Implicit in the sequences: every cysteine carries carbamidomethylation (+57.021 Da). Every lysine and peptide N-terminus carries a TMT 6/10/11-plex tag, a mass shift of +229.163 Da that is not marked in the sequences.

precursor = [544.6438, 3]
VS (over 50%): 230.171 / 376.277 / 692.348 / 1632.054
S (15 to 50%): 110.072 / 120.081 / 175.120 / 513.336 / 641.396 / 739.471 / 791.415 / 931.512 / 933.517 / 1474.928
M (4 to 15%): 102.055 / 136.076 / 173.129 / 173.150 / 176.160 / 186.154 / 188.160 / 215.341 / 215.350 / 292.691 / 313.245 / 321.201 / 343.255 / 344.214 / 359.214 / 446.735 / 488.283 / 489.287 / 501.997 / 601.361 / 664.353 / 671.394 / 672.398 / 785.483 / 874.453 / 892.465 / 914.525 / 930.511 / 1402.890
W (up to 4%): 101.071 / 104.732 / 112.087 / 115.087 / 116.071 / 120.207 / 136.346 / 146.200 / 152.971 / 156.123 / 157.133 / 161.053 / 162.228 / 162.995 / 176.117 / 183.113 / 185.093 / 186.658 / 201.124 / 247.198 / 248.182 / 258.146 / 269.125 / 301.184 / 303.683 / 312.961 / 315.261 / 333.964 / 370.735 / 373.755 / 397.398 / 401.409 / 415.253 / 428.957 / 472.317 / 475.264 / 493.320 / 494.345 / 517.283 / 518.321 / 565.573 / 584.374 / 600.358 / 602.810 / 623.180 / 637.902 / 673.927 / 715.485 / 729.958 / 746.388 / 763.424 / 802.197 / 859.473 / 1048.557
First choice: EGEFVTVGAHK
ID confidence: 0.99
PTMs: only the fixed ones | Molecular formula: C68[13C]8H120N16[15N]2O21 | Calculated mass: 1630.9085 Da | Backbone bonds with an ion: 8 of 10 | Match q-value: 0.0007 | Protein match: Kinesin-like protein KIF13B (KIF13B, Q9NQT8) | Species: Homo sapiens
Peak labels: 102.055 = immonium E, 110.072 = immonium H, 120.081 = immonium F, 230.171 = whole tag, 258.146 = int TVG, 292.691 = y3++, 321.201 = y4++, 359.214 = b1, 370.735 = y5++, 376.277 = y1, 513.336 = y2, 517.283 = a3, 584.374 = y3, 641.396 = y4, 664.353 = a4, 692.348 = b4, 763.424 = a5, 791.415 = b5, 874.453 = b6-H2O, 892.465 = b6, 1048.557 = b8

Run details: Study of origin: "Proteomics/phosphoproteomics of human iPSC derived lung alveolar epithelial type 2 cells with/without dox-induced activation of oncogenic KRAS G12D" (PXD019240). The sample material stems from Homo sapiens. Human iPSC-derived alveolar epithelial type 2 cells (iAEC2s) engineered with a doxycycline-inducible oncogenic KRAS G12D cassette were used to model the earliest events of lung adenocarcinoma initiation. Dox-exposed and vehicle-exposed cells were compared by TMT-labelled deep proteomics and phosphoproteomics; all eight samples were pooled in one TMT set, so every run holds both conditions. Sample conditions: strain: iPSC line with NKX2-1 GFP and SFTPC tdTomato reporters; material: iPSC-derived alveolar epithelial type 2 cells; genotype: doxycycline-inducible KRAS G12D in AAVS1; extract: whole proteome; tmt mix: doxycycline vs vehicle. The digest was prepared with trypsin. Instrument used: Q Exactive HF-X. Where isotope peaks gave a fragment's charge, it was converted to its singly charged m/z.